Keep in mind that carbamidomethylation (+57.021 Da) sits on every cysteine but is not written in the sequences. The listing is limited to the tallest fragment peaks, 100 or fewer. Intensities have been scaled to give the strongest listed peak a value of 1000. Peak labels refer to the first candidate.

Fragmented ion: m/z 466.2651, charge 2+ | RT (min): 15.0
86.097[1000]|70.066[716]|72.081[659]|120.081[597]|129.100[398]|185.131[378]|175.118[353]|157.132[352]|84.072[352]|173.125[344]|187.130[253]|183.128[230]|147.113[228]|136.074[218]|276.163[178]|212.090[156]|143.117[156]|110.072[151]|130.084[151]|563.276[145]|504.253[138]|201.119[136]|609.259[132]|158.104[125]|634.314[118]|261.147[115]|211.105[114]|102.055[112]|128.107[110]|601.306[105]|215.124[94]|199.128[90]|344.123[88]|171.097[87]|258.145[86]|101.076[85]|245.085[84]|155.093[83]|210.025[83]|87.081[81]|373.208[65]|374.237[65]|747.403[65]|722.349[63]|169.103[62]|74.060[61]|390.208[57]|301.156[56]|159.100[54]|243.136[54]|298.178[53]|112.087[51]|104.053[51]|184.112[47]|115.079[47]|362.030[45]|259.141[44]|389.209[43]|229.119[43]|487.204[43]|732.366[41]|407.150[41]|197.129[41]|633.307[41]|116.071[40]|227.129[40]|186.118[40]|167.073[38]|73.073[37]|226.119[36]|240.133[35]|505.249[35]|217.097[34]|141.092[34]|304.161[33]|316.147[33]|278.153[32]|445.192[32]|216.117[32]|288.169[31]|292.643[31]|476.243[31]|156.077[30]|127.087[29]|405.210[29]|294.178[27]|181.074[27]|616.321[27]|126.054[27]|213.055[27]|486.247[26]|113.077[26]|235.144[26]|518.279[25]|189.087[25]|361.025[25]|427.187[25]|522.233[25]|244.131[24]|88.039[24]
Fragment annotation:
175.118  y1 +R
276.163  y2 +T
405.210  y3 +E
476.243  y4 +A
563.276  y5 +S
634.314  y6 +A
747.403  y7 +L
185.131  b2 +LA
259.141  y2-NH3
157.132  a2
74.060  immonium T
86.097  immonium L/I
102.055  immonium E
112.087  immonium R-NH3
Best match: LALASAETR
ID confidence: 0.99
Formula: C39H70N12O14 | Calculated monoisotopic mass: 930.5134 Da | Mass error: +2.4 ppm | Explained intensity: 26% | Backbone bonds with an ion: 7 of 8 | Species: Mus musculus

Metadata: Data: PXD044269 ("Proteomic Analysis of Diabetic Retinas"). The sample derives from Mus musculus. The study asks how diabetes changes the retinal proteome and O-glycoproteome in mice. Retinas from streptozotocin-induced diabetic and vehicle-treated control mice were taken 12 weeks after injection and analysed by global GeLC-MS/MS proteomics, with a separate O-glycan enriched workflow. Sample details: strain: C57BL/6J; material: retina; extract: global proteome (no glycan enrichment). For digestion, trypsin was used. Instrument used: LTQ Orbitrap Velos.